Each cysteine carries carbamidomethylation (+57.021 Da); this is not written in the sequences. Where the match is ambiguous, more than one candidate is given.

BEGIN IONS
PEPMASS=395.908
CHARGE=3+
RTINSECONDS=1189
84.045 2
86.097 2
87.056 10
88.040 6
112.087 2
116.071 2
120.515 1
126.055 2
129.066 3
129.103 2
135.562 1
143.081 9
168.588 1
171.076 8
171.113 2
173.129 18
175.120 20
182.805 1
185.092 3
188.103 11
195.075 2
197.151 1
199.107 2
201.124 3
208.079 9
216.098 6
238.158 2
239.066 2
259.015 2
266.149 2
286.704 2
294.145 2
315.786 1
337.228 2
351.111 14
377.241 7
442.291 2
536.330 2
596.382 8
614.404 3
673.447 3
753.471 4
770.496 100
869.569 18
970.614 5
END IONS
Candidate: NTTVPTIKRR, 0.99
Modified residues: none; Molecular formula: C50H92N18O15; Calculated mass: 1184.6990 Da; Matched intensity: 71%; Cleavages seen: 7 of 9; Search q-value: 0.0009; Observed mass: 1184.702 Da; Order not fixed by the main ion series: I7-R9
Marked peaks: immonium L/I (86.097), a1 (87.056), immonium R-NH3 (112.087), int PT-CO (171.113), int TV-CO (173.129), y1 (175.120), a2 (188.103), int PT (199.107), int TV (201.124), b2 (216.098), y4^2+ (286.704), y5^2+ (337.228), y6-NH3^2+ (377.241), y3-NH3 (442.291), y9^2+ (536.330), y5 (673.447), y6-NH3 (753.471), y6 (770.496), y7 (869.569), y8 (970.614)

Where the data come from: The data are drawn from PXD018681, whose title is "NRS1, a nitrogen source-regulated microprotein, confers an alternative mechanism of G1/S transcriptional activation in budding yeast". The sample is from Saccharomyces cerevisiae. Conditions of this sample: strain: S288C (BY4741); material: cells; extract: anti-MYC immunoprecipitate. The digesting enzyme was trypsin. Note that the instrument was Q Exactive HF.